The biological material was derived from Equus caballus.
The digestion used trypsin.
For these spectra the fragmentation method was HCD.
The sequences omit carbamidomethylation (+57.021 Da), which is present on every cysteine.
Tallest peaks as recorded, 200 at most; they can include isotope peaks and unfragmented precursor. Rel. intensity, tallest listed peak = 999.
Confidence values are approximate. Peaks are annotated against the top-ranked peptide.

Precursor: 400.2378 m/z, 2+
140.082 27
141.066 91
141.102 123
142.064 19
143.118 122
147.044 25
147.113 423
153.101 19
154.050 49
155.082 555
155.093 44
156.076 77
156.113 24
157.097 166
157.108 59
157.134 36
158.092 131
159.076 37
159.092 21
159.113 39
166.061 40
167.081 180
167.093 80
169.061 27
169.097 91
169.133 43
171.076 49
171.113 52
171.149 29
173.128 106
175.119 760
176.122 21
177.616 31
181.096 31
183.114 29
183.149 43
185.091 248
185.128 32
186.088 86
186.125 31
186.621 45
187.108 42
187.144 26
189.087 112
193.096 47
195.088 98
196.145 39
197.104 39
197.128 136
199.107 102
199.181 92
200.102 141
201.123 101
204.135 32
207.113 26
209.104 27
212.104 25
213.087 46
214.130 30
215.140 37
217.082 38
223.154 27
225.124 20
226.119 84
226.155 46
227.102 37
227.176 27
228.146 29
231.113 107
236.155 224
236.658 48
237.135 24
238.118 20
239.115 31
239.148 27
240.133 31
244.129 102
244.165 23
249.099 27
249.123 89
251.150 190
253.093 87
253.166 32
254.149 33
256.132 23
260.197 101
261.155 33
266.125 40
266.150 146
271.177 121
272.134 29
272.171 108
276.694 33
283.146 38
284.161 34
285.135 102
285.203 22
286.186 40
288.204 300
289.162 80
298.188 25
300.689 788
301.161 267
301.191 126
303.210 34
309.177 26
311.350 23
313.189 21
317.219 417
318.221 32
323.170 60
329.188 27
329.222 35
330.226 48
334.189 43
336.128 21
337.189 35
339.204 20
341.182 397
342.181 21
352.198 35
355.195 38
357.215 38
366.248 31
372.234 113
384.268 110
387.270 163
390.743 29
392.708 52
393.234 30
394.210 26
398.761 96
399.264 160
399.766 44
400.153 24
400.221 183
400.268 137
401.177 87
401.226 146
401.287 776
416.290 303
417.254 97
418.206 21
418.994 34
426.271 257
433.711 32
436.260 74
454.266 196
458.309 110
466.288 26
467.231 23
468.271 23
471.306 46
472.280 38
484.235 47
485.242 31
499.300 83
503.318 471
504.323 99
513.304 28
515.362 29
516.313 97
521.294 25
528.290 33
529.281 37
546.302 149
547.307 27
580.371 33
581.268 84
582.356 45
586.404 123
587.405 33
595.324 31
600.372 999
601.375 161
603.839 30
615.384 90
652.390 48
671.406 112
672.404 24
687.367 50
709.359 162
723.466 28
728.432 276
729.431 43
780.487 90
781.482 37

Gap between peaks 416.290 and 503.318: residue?
The observed gap, 87.028, agrees with the residue mass of serine (S), 87.032.

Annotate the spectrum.
600.372: y(6)
300.689: y(6)++
503.318: y(5)
147.113: y(1)
317.219: y(3)
341.182: int PSVG
416.290: y(4)
728.432: y(8)
454.266: int PSVGI
601.375: y(6) M+1
266.150: int PSV-H2O
200.102: b(3)
301.191: y(6)++ M+1
671.406: y(7)
244.129: int SVG
260.197: y(2)
504.323: y(5) M+1
226.119: int GAP
582.356: y(6)-H2O
729.431: y(8) M+1
357.215: int SVGI
355.195: int APSV
284.161: int PSV
318.221: y(3) M+1
672.404: y(7) M+1

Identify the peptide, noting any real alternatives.
AGAPSVGIK (confidence 0.99)

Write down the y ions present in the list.
y1, y2, y3, y4, y5, y6, y7 and y8.

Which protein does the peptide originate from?
Proteasome subunit alpha type (PSMA2, F6TCI4), residues 31 to 39 (other genes whose proteins hold it: 1).